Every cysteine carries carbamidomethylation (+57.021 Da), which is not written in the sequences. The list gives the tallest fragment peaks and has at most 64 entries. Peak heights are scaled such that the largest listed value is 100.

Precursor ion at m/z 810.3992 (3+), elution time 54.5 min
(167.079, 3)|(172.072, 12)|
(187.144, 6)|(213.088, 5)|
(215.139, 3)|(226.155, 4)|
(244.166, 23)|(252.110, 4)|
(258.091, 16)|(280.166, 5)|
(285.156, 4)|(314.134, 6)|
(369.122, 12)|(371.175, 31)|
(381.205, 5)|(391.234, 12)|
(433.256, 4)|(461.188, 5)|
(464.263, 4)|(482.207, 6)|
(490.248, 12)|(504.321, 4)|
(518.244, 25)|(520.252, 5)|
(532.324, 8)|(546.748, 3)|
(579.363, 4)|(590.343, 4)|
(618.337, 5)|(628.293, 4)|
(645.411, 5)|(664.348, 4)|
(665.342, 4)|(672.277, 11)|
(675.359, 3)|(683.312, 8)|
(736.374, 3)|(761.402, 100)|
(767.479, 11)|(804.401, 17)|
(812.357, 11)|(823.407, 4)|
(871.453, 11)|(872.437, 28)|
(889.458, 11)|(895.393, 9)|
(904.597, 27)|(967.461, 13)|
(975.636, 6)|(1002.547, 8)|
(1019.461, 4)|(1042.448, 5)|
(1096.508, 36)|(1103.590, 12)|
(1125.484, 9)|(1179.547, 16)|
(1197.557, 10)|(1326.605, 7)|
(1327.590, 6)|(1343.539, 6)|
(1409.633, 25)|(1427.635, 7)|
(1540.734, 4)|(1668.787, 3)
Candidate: GNLPVHGEYETETLQPCLFPK, 99%
PTMs: only the fixed ones
Chemical formula: C109H165N27O34S
Calculated mass: 2428.1733 Da
Share of listed intensity explained: 70%
Bonds covered: 16 of 20
Order not fixed by the main ion series: G1-N2, P4-H6, P20-K21
Labelled peaks:
(167.079, 3) "?"|(172.072, 12) "b2"|
(187.144, 6) "int(TL-CO)"|(213.088, 5) "?"|
(215.139, 3) "int(TL)"|(226.155, 4) "y2-H2O"|
(244.166, 23) "y2"|(252.110, 4) "?"|
(258.091, 16) "int(PC)"|(280.166, 5) "?"|
(285.156, 4) "b3"|(314.134, 6) "?"|
(369.122, 12) "?"|(371.175, 31) "int(PCL)"|
(381.205, 5) "y6++"|(391.234, 12) "y3"|
(433.256, 4) "?"|(461.188, 5) "int(ETET)"|
(464.263, 4) "?"|(482.207, 6) "?"|
(490.248, 12) "?"|(504.321, 4) "y4"|
(518.244, 25) "int(PCLF)"|(520.252, 5) "int(PVHGE)"|
(532.324, 8) "?"|(546.748, 3) "?"|
(579.363, 4) "?"|(590.343, 4) "a6"|
(618.337, 5) "b6"|(628.293, 4) "?"|
(645.411, 5) "?"|(664.348, 4) "y5"|
(665.342, 4) "?"|(672.277, 11) "?"|
(675.359, 3) "b7"|(683.312, 8) "int(PVHGEY)"|
(736.374, 3) "?"|(761.402, 100) "y6"|
(767.479, 11) "?"|(804.401, 17) "b8"|
(812.357, 11) "?"|(823.407, 4) "?"|
(871.453, 11) "?"|(872.437, 28) "y7-NH3"|
(889.458, 11) "y7"|(895.393, 9) "?"|
(904.597, 27) "?"|(967.461, 13) "b9"|
(975.636, 6) "?"|(1002.547, 8) "y8"|
(1019.461, 4) "?"|(1042.448, 5) "?"|
(1096.508, 36) "b10"|(1103.590, 12) "y9"|
(1125.484, 9) "?"|(1179.547, 16) "b11-H2O"|
(1197.557, 10) "b11"|(1326.605, 7) "b12"|
(1327.590, 6) "?"|(1343.539, 6) "?"|
(1409.633, 25) "b13-H2O"|(1427.635, 7) "b13"|
(1540.734, 4) "b14"|(1668.787, 3) "b15"

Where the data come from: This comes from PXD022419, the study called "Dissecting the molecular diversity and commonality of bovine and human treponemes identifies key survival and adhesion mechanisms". Sample details: organism: Treponema phagedenis; material: cell pellet. Proteins were digested with trypsin. Spectrometer: Q Exactive.